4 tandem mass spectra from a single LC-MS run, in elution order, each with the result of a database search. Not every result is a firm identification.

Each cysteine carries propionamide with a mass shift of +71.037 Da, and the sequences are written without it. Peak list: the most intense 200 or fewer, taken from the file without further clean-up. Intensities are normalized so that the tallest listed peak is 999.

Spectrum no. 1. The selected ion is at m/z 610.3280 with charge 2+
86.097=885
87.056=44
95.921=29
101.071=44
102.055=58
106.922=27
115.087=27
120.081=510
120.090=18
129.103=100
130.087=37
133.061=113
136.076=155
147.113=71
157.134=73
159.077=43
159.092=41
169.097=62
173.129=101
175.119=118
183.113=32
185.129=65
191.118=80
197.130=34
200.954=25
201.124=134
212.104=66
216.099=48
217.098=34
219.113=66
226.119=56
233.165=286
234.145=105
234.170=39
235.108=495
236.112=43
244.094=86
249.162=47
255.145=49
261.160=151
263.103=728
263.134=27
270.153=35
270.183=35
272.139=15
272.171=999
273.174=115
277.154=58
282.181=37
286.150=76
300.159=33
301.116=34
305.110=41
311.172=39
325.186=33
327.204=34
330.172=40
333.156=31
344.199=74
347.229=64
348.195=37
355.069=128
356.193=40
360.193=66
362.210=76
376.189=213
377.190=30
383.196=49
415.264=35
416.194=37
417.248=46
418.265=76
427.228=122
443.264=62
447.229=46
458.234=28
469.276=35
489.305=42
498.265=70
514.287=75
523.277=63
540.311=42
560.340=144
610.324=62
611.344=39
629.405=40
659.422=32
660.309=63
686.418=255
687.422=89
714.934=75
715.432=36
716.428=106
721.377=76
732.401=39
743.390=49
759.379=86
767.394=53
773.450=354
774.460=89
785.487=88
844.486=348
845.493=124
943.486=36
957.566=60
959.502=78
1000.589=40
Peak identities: 272.171 is y2 | 86.097 is Imm-L/I | 120.081 is Imm-F | 233.165 is a2 | 261.160 is b2 | 560.340 is b5 | 175.119 is y1 | 273.174 is y2 isotope | 759.379 is y6 | 959.502 is y8 | 362.210 is b3 | 344.199 is b3-H2O | 660.309 is y5 | 610.324 is p++ | 443.264 is b4-H2O | 255.145 is y2-NH3 | 159.092 is Imm-W | 234.170 is a2 isotope | 348.195 is internal FTV | 270.183 is internal VVA
Sequence: LFTVVAW[+15.9949]DPR
Est. probability: 0.55
Other possibilities: something unlisted, probability 0.45

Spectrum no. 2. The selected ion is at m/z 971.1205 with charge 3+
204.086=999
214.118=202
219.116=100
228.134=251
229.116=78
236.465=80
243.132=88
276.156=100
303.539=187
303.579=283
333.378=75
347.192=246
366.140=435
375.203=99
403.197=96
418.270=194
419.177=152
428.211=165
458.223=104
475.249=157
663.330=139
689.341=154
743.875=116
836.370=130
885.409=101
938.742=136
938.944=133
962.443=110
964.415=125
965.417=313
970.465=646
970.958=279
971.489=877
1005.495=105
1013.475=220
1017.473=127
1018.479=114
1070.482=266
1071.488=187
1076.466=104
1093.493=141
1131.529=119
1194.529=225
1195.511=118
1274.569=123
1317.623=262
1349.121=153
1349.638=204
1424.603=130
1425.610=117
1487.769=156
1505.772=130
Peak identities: 965.417 is y8 | 347.192 is y3 | 1194.529 is y10 | 428.211 is internal VQAE | 475.249 is y4 | 689.341 is y6 | 419.177 is b4 | 1093.493 is y9 | 836.370 is y7 | 1017.473 is b9 | 1274.569 is b11 | 1018.479 is b9 isotope | 458.223 is y4-NH3 | 1076.466 is y9-NH3 | 276.156 is y2
Sequence: STTELEENLQELTDLTQEM[+15.9949]DVQAEK selected as M+1
Est. probability: 0.90
Modified residues: oxidation on M19
Protein match: Utrophin (UTRN, A0AAA9TJR2)
Residues: 2116-2140

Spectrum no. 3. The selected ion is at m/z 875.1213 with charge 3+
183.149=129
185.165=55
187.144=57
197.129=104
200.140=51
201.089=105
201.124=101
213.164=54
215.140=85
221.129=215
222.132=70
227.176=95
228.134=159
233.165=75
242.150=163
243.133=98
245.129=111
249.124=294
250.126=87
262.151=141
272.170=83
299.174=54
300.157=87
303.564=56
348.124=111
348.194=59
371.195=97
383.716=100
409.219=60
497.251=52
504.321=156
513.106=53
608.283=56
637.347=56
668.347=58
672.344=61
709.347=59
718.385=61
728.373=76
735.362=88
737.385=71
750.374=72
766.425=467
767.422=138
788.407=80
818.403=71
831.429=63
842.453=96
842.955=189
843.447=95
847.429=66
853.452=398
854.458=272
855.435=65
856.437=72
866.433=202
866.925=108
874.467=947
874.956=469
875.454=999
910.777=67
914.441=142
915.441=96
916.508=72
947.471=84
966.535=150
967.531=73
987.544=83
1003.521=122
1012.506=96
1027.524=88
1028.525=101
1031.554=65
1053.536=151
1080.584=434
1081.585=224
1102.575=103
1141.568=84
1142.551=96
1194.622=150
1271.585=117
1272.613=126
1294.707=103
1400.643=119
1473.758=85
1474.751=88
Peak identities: 766.425 is y6 | 1080.584 is y9 | 853.452 is y7 | 854.458 is y7 isotope | 1081.585 is y9 isotope | 242.150 is b3 | 966.535 is y8 | 262.151 is y2 | 767.422 is y6 isotope | 1003.521 is y17++ | 348.124 is internal AEM[+15.9949] | 245.129 is y2-NH3 | 1294.707 is y11 | 383.716 is y6++ | 371.195 is b4 | 300.157 is internal VAE | 967.531 is y8 isotope | 409.219 is y3 | 348.194 is internal LFS
Sequence: AVAEM[+15.9949]VLEGHFQTINLSPFLFSR selected as M+1
Est. probability: 0.85
Other possibilities: something unlisted, probability 0.15
Modified residues: oxidation on M5
Protein match: FAD-dependent oxidoreductase domain-containing protein 1 (FOXRED1, Q5EA45)
Residues: 451-473

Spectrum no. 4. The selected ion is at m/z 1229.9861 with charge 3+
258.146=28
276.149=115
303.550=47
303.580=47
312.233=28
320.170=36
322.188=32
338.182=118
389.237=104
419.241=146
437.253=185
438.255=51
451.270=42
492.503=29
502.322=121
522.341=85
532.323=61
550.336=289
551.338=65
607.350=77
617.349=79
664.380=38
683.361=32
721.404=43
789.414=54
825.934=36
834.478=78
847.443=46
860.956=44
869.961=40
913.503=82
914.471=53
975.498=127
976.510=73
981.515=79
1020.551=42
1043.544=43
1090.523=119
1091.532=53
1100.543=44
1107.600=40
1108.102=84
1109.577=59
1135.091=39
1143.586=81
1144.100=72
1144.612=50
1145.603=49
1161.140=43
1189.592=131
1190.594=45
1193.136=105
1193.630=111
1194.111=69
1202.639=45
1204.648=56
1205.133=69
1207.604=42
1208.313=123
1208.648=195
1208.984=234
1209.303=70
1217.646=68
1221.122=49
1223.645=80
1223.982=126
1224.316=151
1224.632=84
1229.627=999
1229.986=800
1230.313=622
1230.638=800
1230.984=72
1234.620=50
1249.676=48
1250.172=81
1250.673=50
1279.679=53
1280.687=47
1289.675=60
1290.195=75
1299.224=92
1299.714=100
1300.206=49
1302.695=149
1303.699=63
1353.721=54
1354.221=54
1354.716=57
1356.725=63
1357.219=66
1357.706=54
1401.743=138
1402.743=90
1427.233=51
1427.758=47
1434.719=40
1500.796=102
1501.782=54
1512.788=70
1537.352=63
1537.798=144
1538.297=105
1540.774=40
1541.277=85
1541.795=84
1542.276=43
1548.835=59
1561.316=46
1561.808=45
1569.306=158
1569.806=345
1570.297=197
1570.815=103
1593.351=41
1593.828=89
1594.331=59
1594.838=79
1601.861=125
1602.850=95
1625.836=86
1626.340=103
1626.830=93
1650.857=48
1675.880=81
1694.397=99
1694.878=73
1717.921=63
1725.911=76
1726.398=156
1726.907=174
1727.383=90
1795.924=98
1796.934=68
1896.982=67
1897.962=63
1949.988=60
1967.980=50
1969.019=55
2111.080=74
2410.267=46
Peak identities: 1569.806 is y32++ isotope | 550.336 is b5 | 1208.984 is p-CH4SO+++ 2nd isotope | 1570.297 is y32++ 2nd isotope | 1208.648 is p-CH4SO+++ isotope | 437.253 is b4 | 1569.306 is y32++ | 1224.316 is p-H2O+++ 2nd isotope | 1302.695 is y11 | 419.241 is b4-H2O | 1401.743 is y12 | 1189.592 is y10 | 975.498 is y8 | 1223.982 is p-H2O+++ isotope | 1601.861 is y14 | 1208.313 is p-CH4SO+++ | 502.322 is y4 | 1090.523 is y9 | 338.182 is b3 | 1193.630 is b26++ isotope | 1193.136 is b26++ | 389.237 is y3 | 1626.340 is y33++ isotope | 1500.796 is y13 | 1795.924 is y16 | 1626.830 is y33++ 2nd isotope | 1299.224 is b28++ | 1402.743 is y12 isotope | 1625.836 is y33++ | 522.341 is a5 | 1541.277 is y31++ isotope | 1250.172 is b27++ isotope | 1143.586 is b25++ | 1223.645 is p-H2O+++ | 617.349 is y5 | 981.515 is b10 | 834.478 is b9 | 607.350 is b6 | 1725.911 is y35++ | 1290.195 is b28-H2O++ | 976.510 is y8 isotope | 1796.934 is y16 isotope | 1896.982 is y17 | 1357.219 is b29++ isotope | 551.338 is b5 isotope | 1303.699 is y11 isotope | 1356.725 is b29++ | 532.323 is b5-H2O | 1289.675 is y25++ | 1949.988 is y18-H2O | 1109.577 is b12 | 1354.716 is y27++ 2nd isotope | 1204.648 is y23++ | 789.414 is b17++ | 1354.221 is y27++ isotope | 1353.721 is y27++ | 1279.679 is b14 | 1091.532 is y9 isotope | 1427.233 is y28++ | 438.255 is b4 isotope | 1250.673 is b27++ 2nd isotope | 1249.676 is b27++ | 1280.687 is b14 isotope | 847.443 is y7 | 1190.594 is y10 isotope | 860.956 is y15-H2O++ | 1043.544 is b23++ | 721.404 is b8 | 1540.774 is y31++ | 869.961 is y15++ | 1135.091 is b25-NH3++ | 664.380 is b7 | 320.170 is b3-H2O | 258.146 is y2-H2O
Sequence: HVTVIGGGLM[+15.9949]GAGIAQVAAATGHTVVLVDQTEDILEK selected as M+1
Est. probability: 0.99
Modified residues: oxidation on M10

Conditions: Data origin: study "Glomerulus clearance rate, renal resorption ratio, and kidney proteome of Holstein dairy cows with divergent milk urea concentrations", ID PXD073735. Source species: Bos taurus. Experimental condition: strain: German Holstein; material: kidney cortex and medulla; medium: total mixed ration, 15% crude protein. Peptides were generated by digestion with trypsin. Acquisition was done on Q Exactive HF.